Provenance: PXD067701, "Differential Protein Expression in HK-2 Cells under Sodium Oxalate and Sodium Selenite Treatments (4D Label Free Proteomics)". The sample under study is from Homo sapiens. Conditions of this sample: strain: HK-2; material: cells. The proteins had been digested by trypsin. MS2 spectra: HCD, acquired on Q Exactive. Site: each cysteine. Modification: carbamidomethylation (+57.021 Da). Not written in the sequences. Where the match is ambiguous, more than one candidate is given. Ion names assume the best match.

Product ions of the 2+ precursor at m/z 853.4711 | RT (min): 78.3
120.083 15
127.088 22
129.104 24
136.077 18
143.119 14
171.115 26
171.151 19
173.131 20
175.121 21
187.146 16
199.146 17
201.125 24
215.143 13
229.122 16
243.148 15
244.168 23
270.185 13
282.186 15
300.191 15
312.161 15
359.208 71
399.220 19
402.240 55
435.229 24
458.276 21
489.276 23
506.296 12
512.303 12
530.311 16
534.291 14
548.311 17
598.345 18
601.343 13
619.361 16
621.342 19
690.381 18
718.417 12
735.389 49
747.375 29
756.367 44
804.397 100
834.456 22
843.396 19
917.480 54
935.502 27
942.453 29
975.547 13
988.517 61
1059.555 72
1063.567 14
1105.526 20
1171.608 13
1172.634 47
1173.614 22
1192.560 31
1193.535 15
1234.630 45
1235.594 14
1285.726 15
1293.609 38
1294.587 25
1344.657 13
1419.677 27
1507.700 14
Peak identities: 402.240: y4, 489.276: y5 +S, 747.375: y8 +GNS, 804.397: y9 +G, 917.480: y10 +L, 988.517: y11 +A, 1059.555: y12 +A, 1172.634: y13 +L, 1285.726: y14 +L, 171.115: b2 +VA, 534.291: b5 +SYL, 718.417: b7 +LA, 129.104: y1-18, 201.125: y2-17, 143.119: a2, 435.229: int ASYL, 136.077: Y immonium
Rank 1: VASYLLAALGGNSSPSAK, probability 99%
Calculated monoisotopic mass: 1704.9046 Da | Bond coverage: 10 of 17 | Source protein: Large ribosomal subunit protein P2 (RPLP2, P05387) | Species: Homo sapiens | Observed mass: 1704.928 Da | Residues whose order the peaks leave open: V1-A2, S3-Y4, G11-S13, P15-K18